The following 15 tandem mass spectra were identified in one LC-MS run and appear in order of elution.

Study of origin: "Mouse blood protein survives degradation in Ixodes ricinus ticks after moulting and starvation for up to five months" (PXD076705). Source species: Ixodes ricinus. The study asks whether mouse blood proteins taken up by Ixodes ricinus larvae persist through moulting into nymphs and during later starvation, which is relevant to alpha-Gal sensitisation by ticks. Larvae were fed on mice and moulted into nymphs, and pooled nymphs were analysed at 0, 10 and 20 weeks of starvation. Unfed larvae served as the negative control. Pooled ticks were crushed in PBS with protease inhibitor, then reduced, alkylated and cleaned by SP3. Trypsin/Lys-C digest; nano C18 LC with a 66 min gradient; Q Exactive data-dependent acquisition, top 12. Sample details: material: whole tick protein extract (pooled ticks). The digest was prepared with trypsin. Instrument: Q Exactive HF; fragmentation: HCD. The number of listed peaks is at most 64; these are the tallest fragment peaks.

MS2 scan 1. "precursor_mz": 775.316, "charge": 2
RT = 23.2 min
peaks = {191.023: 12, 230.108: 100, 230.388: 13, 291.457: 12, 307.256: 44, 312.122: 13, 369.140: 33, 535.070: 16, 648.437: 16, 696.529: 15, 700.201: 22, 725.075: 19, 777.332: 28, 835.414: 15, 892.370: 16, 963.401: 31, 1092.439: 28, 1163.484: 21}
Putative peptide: EEQAEADGTEEGER
Match probability: 90%
Modified residues: none
Formula: C59H92N18O31
Backbone bonds with an ion: 5 of 13
Fragment matches: {"b3-H2O": 369.14, "y7": 777.33, "y8": 892.37, "y9": 963.40, "y10": 1092.44, "y11": 1163.48}

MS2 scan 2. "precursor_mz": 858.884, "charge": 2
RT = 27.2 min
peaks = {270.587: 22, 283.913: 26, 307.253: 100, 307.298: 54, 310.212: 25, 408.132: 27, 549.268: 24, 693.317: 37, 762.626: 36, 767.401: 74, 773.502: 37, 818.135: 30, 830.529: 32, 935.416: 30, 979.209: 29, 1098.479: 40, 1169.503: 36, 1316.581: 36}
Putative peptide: AGQGSFAYNQGSSSNNK
Match probability: 90%
Modified residues: none
Formula: C70H105N23O28
Backbone bonds with an ion: 6 of 16
Fragment matches: {"y5": 549.27, "y7": 693.32, "y9": 935.42, "y10": 1098.48, "y11": 1169.50, "y12": 1316.58}

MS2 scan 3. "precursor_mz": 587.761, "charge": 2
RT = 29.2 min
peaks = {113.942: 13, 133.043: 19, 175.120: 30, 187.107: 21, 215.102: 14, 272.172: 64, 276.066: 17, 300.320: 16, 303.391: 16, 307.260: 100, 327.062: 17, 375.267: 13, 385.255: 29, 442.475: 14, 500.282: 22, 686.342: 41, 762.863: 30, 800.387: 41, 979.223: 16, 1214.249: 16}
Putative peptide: VDC[Carbamidomethyl]NGEDIPR
Match probability: 99%
Modified residues: carbamidomethylation on C3
Formula: C46H75N15O19S
Backbone bonds with an ion: 7 of 9
Fragment matches: {"Imm-C(cam)": 133.04, "y1": 175.12, "a2": 187.11, "b2": 215.10, "y2": 272.17, "internal DC[Carbamidomethyl]": 276.07, "y3": 385.26, "y4": 500.28, "y6": 686.34, "y7": 800.39}

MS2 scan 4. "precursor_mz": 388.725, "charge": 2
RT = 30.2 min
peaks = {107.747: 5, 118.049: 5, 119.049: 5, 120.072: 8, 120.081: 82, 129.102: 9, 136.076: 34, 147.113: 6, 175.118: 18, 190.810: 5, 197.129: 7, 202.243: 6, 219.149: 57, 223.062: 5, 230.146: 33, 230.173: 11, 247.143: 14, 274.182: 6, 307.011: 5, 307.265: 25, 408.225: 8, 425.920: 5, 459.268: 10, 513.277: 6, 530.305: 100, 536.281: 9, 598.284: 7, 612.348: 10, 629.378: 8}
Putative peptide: FVAGLNR
Match probability: 90%
Modified residues: none
Formula: C35H57N11O9
Backbone bonds with an ion: 4 of 6
Fragment matches: {"Imm-F": 120.08, "y1": 175.12, "a2": 219.15, "b2": 247.14, "y4": 459.27, "y5-NH3": 513.28, "y5": 530.31, "y6-NH3": 612.35, "y6": 629.38}

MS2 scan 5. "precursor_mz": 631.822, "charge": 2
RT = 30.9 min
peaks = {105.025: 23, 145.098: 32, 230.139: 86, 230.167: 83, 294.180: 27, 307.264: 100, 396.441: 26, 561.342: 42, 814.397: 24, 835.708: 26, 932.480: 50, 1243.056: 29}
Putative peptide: SATAGEGQPAVFK
Match probability: 90%
Modified residues: none
Formula: C55H87N15O19
Backbone bonds with an ion: 3 of 12
Fragment matches: {"y2": 294.18, "y5": 561.34, "y9": 932.48}

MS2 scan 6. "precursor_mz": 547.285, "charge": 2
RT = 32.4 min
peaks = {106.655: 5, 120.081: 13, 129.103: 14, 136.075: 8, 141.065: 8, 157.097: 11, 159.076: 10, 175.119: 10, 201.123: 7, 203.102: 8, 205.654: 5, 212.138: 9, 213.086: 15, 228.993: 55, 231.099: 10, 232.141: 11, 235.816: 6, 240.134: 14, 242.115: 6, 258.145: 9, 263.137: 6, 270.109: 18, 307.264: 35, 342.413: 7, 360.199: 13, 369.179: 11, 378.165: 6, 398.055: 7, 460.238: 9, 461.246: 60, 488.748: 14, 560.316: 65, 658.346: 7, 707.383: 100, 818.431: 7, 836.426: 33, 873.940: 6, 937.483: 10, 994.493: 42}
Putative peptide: VGTEFVTQGR
Match probability: 99%
Modified residues: none
Formula: C47H76N14O16
Backbone bonds with an ion: 9 of 9
Fragment matches: {"Imm-F": 120.08, "a2": 129.10, "internal GT-H2O": 141.07, "b2": 157.10, "internal GT": 159.08, "y1": 175.12, "internal VT": 201.12, "internal TE-CO": 203.10, "internal TE-H2O": 213.09, "internal TE": 231.10, "y2": 232.14, "b3-H2O": 240.13, "b3": 258.15, "y3": 360.20, "b4-H2O": 369.18, "internal TEF": 378.17, "y8-H2O^2": 460.24, "y4": 461.25, "y9-H2O^2": 488.75, "y5": 560.32, "y6": 707.38, "y7": 836.43, "y8": 937.48, "y9": 994.49}

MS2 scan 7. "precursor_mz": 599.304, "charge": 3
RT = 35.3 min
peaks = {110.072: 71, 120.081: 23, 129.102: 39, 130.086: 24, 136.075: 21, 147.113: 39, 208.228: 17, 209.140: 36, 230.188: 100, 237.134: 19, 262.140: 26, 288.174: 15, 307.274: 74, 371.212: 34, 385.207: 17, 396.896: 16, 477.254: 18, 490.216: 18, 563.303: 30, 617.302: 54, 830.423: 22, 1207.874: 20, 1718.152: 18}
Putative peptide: HVNRYVTTFDLSTDK
Match probability: 90%
Modified residues: none
Formula: C79H122N22O26
Backbone bonds with an ion: 5 of 14
Fragment matches: {"Imm-H": 110.07, "Imm-F": 120.08, "y1-H2O": 129.10, "y1-NH3": 130.09, "Imm-Y": 136.08, "y1": 147.11, "a2": 209.14, "b2": 237.13, "y2": 262.14, "b6^2": 385.21, "b8-H2O^2": 477.25, "y5": 563.30, "b10^2": 617.30}

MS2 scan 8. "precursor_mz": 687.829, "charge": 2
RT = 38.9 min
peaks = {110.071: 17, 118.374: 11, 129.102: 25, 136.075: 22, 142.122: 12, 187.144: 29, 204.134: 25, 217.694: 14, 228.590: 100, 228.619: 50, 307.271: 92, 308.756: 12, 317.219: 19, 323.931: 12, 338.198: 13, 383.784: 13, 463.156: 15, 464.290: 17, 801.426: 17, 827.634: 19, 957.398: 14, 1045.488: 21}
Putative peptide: LTDDEAEHFLGK
Match probability: 90%
Modified residues: none
Formula: C60H91N15O22
Backbone bonds with an ion: 5 of 11
Fragment matches: {"Imm-H": 110.07, "y1-H2O": 129.10, "a2": 187.14, "y2": 204.13, "y3": 317.22, "y4": 464.29, "y7": 801.43, "y9": 1045.49}

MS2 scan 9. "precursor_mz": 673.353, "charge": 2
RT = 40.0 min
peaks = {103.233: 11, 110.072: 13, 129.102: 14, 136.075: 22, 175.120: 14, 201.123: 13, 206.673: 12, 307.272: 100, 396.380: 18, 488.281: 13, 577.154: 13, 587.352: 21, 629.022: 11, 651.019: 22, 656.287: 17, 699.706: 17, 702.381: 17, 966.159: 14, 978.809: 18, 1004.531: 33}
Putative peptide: [Acetyl]-ADLSSKDVELAR
Match probability: 90%
Modified residues: acetylation on the N-terminus
Formula: C56H96N16O22
Backbone bonds with an ion: 5 of 11
Fragment matches: {"y1": 175.12, "y4": 488.28, "y5": 587.35, "y6": 702.38, "y9": 1004.53}

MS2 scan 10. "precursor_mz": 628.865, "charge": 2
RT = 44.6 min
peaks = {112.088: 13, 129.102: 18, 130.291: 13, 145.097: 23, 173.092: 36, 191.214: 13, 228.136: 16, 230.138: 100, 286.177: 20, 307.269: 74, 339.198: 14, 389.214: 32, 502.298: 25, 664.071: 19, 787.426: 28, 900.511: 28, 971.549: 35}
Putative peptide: TAIAIDGIINQK
Match probability: 99%
Modified residues: none
Formula: C55H97N15O18
Backbone bonds with an ion: 6 of 11
Fragment matches: {"y1-H2O": 129.10, "a2": 145.10, "b2": 173.09, "internal IN": 228.14, "b3": 286.18, "b4-H2O": 339.20, "y3": 389.21, "y4": 502.30, "y7": 787.43, "y8": 900.51, "y9": 971.55}

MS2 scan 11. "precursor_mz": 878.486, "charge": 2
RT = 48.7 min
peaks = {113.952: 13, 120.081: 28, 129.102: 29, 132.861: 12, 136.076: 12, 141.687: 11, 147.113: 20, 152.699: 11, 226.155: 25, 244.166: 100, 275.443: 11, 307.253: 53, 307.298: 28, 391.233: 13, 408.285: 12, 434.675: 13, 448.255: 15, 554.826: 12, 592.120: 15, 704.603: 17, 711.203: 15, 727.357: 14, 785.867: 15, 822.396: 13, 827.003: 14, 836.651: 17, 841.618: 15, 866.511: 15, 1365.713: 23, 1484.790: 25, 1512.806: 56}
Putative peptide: DAVTRPLIIEAEGFPK
Match probability: 90%
Modified residues: none
Formula: C80H130N20O24
Backbone bonds with an ion: 6 of 15
Fragment matches: {"Imm-F": 120.08, "y1-H2O": 129.10, "y1": 147.11, "y2-H2O": 226.16, "y2": 244.17, "y3": 391.23, "y4": 448.26, "b10^2": 554.83, "b8": 866.51, "b14": 1512.81}

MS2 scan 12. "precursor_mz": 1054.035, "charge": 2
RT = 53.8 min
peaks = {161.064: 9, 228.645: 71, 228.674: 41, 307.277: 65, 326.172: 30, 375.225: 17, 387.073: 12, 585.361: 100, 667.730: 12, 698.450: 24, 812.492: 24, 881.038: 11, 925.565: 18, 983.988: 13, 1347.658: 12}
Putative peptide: TSM[Oxidation]GTGSDSQTIINLPIDLK
Match probability: 90%
Modified residues: oxidation on M3
Formula: C88H151N23O34S
Backbone bonds with an ion: 5 of 19
Fragment matches: {"internal PID": 326.17, "y3": 375.23, "y5": 585.36, "y6": 698.45, "y7": 812.49, "y8": 925.57}

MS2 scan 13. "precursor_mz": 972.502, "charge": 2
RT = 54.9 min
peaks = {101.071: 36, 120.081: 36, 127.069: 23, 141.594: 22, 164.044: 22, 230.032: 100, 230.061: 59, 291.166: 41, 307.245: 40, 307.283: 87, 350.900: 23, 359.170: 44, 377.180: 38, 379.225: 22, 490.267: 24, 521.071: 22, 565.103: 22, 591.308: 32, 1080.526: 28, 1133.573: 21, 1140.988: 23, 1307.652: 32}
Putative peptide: FTQIFINNEFVNSVSGK
Match probability: 90%
Modified residues: none
Formula: C89H134N22O27
Backbone bonds with an ion: 6 of 16
Fragment matches: {"Imm-Q": 101.07, "Imm-F": 120.08, "y3": 291.17, "b3-H2O": 359.17, "b3": 377.18, "b4": 490.27, "y6": 591.31, "y10": 1080.53, "y12": 1307.65}

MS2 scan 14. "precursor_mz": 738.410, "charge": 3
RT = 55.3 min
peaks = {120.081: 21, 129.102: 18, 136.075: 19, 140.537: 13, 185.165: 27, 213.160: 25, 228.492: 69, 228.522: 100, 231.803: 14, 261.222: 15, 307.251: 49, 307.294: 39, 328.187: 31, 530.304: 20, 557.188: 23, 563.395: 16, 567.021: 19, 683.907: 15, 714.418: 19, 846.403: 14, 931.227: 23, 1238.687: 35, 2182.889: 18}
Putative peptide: VLDLFC[Carbamidomethyl]VKPIDQAAIVANAR
Match probability: 90%
Modified residues: carbamidomethylation on C6
Formula: C99H165N27O28S
Backbone bonds with an ion: 5 of 19
Fragment matches: {"Imm-F": 120.08, "a2": 185.17, "b2": 213.16, "b3": 328.19, "y5": 530.30, "y7": 714.42, "y12": 1238.69}

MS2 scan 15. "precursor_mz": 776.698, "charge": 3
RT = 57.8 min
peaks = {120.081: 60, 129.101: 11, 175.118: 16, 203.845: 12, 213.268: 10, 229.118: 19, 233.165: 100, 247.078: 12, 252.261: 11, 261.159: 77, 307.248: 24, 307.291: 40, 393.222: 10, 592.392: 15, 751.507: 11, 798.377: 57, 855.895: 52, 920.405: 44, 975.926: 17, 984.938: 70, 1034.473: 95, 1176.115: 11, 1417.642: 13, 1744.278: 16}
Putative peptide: FLVEEDSEAMQEELREAFR
Match probability: 90%
Modified residues: none
Formula: C100H154N26O36S
Backbone bonds with an ion: 7 of 18
Fragment matches: {"Imm-F": 120.08, "y1": 175.12, "internal VE": 229.12, "a2": 233.17, "b2": 261.16, "y3": 393.22, "y13^2": 798.38, "y14^2": 855.90, "y15^2": 920.41, "y16-H2O^2": 975.93, "y16^2": 984.94, "y17^2": 1034.47}